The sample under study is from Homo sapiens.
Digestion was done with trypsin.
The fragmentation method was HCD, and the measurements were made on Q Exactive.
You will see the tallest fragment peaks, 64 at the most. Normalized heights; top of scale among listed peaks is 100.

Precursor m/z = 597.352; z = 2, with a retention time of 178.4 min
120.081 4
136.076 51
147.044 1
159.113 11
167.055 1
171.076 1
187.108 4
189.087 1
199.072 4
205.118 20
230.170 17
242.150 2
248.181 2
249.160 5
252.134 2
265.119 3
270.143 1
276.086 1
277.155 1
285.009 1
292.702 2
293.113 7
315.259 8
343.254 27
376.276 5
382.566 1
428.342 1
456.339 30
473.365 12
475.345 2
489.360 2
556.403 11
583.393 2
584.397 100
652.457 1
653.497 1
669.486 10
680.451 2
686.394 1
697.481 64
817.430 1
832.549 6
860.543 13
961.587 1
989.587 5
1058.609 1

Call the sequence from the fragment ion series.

The neutral mass calculated from the precursor m/z 597.352 and charge 2+ is 1192.689 Da.

b ions: N-terminus first, starting mass one proton (1.007):
b1 343.254: +342.247 = L/I with the terminal +229.16
b2 456.339: +113.085 = L/I
b3 584.397: +128.058 = Q
b4 697.481: +113.084 = L/I
b5 860.543: +163.062 = Y
b6 989.587: +129.044 = E
(MH+ - H2O) less the final b ion: 186.10 = a mass that would fit W, or S + V

That gives (tmt)-LLQLYE{186.10}; these steps do not settle the rest. Read L as L or I.

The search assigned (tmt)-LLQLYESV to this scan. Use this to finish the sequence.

SV accounts for the 186.10 gap (calc. 186.100).
The peptide's calculated mass is 1192.691 Da.

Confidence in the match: 0.99
Peaks accounted for: Y immonium at 136.076, y_2-H2O at 187.108, y_2 at 205.118, cleaved tag at 230.170, int(LQ) at 242.150, int(LY-CO) at 249.160, int(YE-CO) at 265.119, int(LY) at 277.155, int(YE) at 293.113, a_1 at 315.259, b_1 at 343.254, a_2 at 428.342, b_2 at 456.339, a_3 at 556.403, b_3 at 584.397, a_4 at 669.486, b_4-NH3 at 680.451, b_4 at 697.481, a_5 at 832.549, b_5 at 860.543, a_6 at 961.587, b_6 at 989.587, b_7-H2O at 1058.609